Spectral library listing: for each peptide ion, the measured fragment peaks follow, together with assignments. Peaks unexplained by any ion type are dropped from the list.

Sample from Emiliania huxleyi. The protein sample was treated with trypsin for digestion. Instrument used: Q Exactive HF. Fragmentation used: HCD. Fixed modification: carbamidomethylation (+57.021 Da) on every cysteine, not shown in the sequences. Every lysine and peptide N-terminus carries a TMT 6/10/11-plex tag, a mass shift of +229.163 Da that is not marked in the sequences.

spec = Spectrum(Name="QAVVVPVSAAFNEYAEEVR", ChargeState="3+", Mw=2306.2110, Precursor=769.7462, peaks={102.055: (6, "immonium E"), 120.081: (32, "immonium F"), 136.076: (18, "immonium Y"), 158.093: (7, "y1-NH3"), 159.077: (7, "internal-SA"), 169.097: (5, "internal-VS-H2O"), 169.134: (49, "internal-VP-CO"), 175.119: (33, "y1"), 187.108: (4, "internal-VS"), 197.129: (23, "internal-VP"), 201.087: (5, "internal-AE"), 212.103: (5, "internal-SAA-H2O"), 226.083: (4, "internal-NE-H2O"), 230.114: (4, "internal-SAA"), 230.170: (53, "cleaved tag"), 235.108: (2, "internal-YA"), 244.093: (5, "internal-NE"), 257.161: (4, "y2-NH3"), 262.119: (5, "internal-FN"), 266.150: (60, "internal-PVS-H2O"), 274.188: (22, "y2"), 284.161: (14, "internal-PVS"), 330.234: (8, "a1"), 355.198: (2, "internal-PVSA"), 358.229: (20, "b1"), 401.271: (4, "a2"), 403.230: (10, "y3"), 429.266: (34, "b2"), 500.340: (6, "a3"), 528.335: (56, "b3"), 532.273: (5, "y4"), 599.409: (4, "a4"), 603.310: (12, "y5"), 627.403: (100, "b4"), 698.478: (3, "a5"), 726.471: (74, "b5"), 766.373: (5, "y6"), 895.416: (4, "y7"), 1009.460: (5, "y8"), 1156.525: (2, "y9")})
Conf.: very strong, 99%

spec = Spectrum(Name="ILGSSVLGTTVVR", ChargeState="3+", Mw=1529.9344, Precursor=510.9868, peaks={112.087: (3, "immonium R-NH3"), 141.066: (3, "internal-GT-H2O"), 143.118: (4, "internal-LG-CO"), 157.109: (3, "y1-H2O"), 158.093: (13, "y1-NH3"), 159.077: (3, "internal-GT"), 171.113: (4, "internal-LG"), 171.149: (3, "internal-VV-CO"), 173.129: (5, "internal-TV-CO"), 175.119: (66, "y1"), 183.113: (3, "internal-TV-H2O"), 199.144: (3, "internal-VV"), 201.124: (6, "internal-TV"), 230.170: (100, "cleaved tag"), 257.161: (11, "y2-NH3"), 274.188: (8, "y2"), 307.685: (6, "y6-H2O++"), 315.260: (21, "a1"), 343.254: (45, "b1"), 373.256: (9, "y3"), 456.339: (23, "b2"), 474.304: (10, "y4"), 513.360: (17, "b3"), 572.397: (9, "a4"), 575.351: (8, "y5"), 582.382: (12, "b4-H2O"), 600.392: (14, "b4"), 614.362: (16, "y6-H2O"), 632.373: (37, "y6"), 659.430: (7, "a5"), 669.413: (35, "b5-H2O"), 687.424: (23, "b5"), 727.447: (6, "y7-H2O"), 745.457: (8, "y7"), 758.496: (3, "a6"), 768.482: (5, "b6-H2O"), 786.492: (5, "b6")})
Conf.: very strong, 99%

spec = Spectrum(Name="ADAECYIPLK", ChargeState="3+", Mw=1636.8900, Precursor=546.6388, peaks={102.056: (5, "immonium E"), 133.043: (8, "immonium C(cam)"), 136.076: (82, "immonium Y"), 183.150: (13, "internal-IP-CO"), 211.144: (2, "internal-IP"), 230.171: (70, "cleaved tag"), 273.212: (3, "a1"), 293.710: (8, "y3++"), 301.208: (5, "b1"), 359.249: (4, "y1-NH3"), 376.276: (100, "y1"), 416.235: (18, "b2"), 459.277: (1, "a3"), 487.272: (17, "b3"), 489.360: (22, "y2"), 568.402: (1, "y3-H2O"), 586.413: (45, "y3"), 588.320: (5, "a4"), 616.314: (18, "b4"), 748.350: (6, "a5"), 776.345: (10, "b5"), 911.414: (3, "a6"), 939.409: (3, "b6")})
Conf.: very strong, 99%

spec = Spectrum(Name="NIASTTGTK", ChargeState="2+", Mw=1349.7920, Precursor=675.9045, peaks={230.170: (100, "cleaved tag"), 316.218: (19, "a1"), 344.213: (73, "b1"), 359.249: (1, "y1-NH3"), 376.276: (23, "y1"), 429.302: (31, "a2"), 457.297: (33, "b2"), 459.313: (2, "y2-H2O"), 477.324: (7, "y2"), 500.339: (2, "a3"), 516.335: (1, "y3-H2O"), 528.335: (20, "b3"), 534.345: (16, "y3"), 587.372: (3, "a4"), 597.357: (3, "b4-H2O"), 615.366: (10, "b4"), 617.383: (2, "y4-H2O"), 635.393: (12, "y4"), 666.898: (3, "precursor-H2O++"), 667.392: (3, "precursor-NH3++"), 688.420: (2, "a5"), 698.404: (4, "b5-H2O"), 716.414: (3, "b5"), 736.440: (5, "y5"), 799.451: (2, "b6-H2O"), 817.463: (3, "b6"), 823.472: (10, "y6"), 874.484: (2, "b7"), 876.501: (2, "y7-H2O"), 894.510: (13, "y7"), 975.534: (2, "b8"), 1007.595: (5, "y8")})
Conf.: very strong, 99%